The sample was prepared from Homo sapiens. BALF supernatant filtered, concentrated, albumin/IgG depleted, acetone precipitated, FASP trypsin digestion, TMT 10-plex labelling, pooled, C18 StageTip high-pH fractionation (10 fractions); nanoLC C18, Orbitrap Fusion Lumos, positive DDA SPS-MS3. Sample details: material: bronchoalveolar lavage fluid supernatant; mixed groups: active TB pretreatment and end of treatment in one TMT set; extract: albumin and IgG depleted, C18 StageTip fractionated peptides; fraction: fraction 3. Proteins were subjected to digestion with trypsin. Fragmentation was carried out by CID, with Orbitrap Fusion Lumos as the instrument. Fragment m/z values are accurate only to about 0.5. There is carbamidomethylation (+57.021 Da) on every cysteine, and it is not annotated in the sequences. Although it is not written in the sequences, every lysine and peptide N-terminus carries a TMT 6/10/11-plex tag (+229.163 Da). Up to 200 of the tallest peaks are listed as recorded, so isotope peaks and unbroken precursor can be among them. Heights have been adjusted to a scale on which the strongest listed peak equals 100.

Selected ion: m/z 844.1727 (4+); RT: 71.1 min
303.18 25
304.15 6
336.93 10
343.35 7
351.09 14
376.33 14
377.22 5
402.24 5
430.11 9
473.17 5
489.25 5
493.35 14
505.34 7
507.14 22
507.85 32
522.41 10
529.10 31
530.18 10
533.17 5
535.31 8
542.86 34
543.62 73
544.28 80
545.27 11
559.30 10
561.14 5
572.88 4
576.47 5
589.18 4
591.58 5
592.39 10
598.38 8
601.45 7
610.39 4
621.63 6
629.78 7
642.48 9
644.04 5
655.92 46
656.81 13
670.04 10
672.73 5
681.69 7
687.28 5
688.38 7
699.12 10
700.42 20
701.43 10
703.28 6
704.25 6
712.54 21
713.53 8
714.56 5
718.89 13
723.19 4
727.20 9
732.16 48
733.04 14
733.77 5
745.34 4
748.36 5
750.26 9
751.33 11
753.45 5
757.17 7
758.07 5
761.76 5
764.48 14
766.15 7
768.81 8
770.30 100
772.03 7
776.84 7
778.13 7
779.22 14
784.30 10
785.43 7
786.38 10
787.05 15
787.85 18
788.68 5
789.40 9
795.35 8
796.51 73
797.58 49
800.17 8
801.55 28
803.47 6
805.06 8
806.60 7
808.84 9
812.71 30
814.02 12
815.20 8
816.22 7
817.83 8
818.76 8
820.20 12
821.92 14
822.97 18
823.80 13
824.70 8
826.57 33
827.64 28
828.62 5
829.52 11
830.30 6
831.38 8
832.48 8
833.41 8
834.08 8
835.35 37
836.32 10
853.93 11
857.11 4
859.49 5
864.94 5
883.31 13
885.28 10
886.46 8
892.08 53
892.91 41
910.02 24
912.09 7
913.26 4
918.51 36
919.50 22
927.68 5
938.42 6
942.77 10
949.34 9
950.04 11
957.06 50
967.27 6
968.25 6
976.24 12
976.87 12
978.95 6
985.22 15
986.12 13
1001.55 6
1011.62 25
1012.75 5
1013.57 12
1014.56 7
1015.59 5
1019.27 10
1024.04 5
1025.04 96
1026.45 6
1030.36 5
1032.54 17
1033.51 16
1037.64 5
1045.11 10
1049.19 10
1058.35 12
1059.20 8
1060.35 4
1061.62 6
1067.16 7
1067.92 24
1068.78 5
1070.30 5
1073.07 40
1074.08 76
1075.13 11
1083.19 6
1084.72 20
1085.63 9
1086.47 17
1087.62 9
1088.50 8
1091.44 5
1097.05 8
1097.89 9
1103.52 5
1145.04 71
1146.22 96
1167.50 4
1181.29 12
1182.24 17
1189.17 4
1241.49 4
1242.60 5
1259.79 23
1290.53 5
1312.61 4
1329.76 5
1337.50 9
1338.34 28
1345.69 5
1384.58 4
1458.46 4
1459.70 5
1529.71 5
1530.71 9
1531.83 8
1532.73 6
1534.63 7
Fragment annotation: y2 (303.18), y4 (529.10), y8 (1086.47), y12^2 (732.16), y13^2 (796.51), y15^2 (918.51), y17^2 (1032.54), y20^2 (1181.29), y23^2 (1337.50), b2 (700.42), b5 (1013.57), b6 (1084.72), b6^2 (542.86), b8^2 (655.92), b9^2 (712.54), b10^2 (770.30), b12^2 (892.08), b14^2 (985.22), b17^2 (1145.04), y16^2 or b14-18^2 (976.24), y4 isotope (530.18), b2 isotope (701.43), b5 isotope (1014.56), b6 isotope (1085.63), y8 isotope (1087.62)
What it could be:
1) LKPSEAPELDEDEGFGDWSQRPEQR (99%)
Modified residues: only the fixed ones
Theoretical neutral mass: 3372.6628 Da
Precursor mass error: -0.3 ppm
Bonds covered: 12 of 24
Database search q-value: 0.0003
Species: Homo sapiens
Observed mass: 3372.662 Da
Specificity: one end was not made by the enzyme
Residues whose order the peaks leave open: L1-K2, P3-E5, P7-E8, E11-D12, F15-D17, W18-R21, P22-E23, Q24-R25